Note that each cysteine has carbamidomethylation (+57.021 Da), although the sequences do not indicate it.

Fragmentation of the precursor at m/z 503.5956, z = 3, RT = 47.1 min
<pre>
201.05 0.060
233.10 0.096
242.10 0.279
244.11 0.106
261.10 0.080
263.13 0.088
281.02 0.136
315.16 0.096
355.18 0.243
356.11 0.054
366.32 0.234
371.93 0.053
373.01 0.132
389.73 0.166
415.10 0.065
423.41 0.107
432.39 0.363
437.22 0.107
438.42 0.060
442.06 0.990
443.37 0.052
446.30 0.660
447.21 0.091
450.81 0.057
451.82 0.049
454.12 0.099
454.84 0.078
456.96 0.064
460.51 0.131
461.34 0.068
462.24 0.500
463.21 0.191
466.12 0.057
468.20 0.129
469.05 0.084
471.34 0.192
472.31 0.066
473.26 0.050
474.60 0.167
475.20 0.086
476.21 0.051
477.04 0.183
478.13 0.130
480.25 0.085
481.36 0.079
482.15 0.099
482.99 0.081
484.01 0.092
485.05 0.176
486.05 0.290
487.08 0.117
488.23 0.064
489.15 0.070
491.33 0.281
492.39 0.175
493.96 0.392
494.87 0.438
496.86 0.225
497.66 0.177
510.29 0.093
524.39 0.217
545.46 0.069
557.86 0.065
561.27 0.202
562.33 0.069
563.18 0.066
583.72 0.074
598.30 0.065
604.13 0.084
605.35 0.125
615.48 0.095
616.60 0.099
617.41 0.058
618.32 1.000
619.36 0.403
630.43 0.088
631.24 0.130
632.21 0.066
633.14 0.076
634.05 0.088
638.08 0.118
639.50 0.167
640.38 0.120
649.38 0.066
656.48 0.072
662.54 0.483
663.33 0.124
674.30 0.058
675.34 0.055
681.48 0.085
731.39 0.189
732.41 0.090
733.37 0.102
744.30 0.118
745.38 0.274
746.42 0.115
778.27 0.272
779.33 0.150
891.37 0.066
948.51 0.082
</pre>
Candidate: FSREEELGVFAPK
How sure: confident
Modifications: none
Calculated mass: 1507.7671 Da
Precursor error: -1.4 ppm
Explained intensity: 33%
Cleavages seen: 9 of 12
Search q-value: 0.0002
Precursor neutral mass: 1507.765 Da
Stretches of unproven order: R3-E5, P12-K13
Marked peaks:
y2 244.11
y3 315.16
y4 462.24
y5 561.27
y6 618.32
y7 731.39
y7(2+) 366.32
y11(2+) 638.08
y12(2+) 681.48
b5 649.38
b6 778.27
b6(2+) 389.73
b7 891.37
b7(2+) 446.30
b8(2+) 474.60
b9(2+) 524.39
b5-H2O 631.24
y4 13C 463.21
y5 13C 562.33
y6 13C 619.36
y7 13C 732.41
b6 13C 779.33

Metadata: The enzyme used for digestion was trypsin. These are CID spectra. Fragments were measured at unit resolution, so match them within 0.5 m/z.